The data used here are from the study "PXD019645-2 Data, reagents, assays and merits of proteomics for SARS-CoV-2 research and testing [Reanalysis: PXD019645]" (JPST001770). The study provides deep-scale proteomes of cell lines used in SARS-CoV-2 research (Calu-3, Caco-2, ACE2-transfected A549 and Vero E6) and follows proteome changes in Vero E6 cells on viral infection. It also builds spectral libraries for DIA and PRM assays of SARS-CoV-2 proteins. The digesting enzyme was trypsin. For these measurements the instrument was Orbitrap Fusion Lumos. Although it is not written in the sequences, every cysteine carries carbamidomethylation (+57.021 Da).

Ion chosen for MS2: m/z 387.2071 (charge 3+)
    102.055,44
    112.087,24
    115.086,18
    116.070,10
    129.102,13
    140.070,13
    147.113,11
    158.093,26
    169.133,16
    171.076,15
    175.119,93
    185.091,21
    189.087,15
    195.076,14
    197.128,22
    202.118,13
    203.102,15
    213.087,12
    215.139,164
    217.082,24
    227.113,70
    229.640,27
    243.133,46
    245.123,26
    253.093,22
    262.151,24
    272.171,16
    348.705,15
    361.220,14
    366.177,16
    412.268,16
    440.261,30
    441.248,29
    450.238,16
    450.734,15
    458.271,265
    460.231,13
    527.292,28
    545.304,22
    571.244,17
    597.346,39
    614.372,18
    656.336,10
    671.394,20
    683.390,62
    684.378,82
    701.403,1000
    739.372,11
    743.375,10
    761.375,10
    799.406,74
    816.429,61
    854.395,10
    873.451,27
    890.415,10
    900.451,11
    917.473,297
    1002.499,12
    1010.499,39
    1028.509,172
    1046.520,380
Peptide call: LETDSRPVSR
Chance of being right: 0.99
Modifications: none; Molecular formula: C47H82N16O18; Monoisotopic mass: 1158.5993 Da; Error: +0.1 ppm; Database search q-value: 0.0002; Observed mass: 1158.599 Da; Residues whose order the peaks leave open: none
Fragment assignments:
175.119: y1
262.151: y2
361.220: y3
458.271: y4
229.640: y4(2+)
614.372: y5
701.403: y6
816.429: y7
917.473: y8
1046.520: y9
243.133: b2
158.093: y1-17
245.123: y2-17
440.261: y4-18
441.248: y4-17
597.346: y5-17
683.390: y6-18
684.378: y6-17
900.451: y8-17
450.238: y8-18(2+)
450.734: y8-17(2+)
1028.509: y9-18
215.139: a2
169.133: internal PV-28
189.087: internal TD-28
197.128: internal PV
217.082: internal TD
102.055: E immonium
112.087: R-17 immonium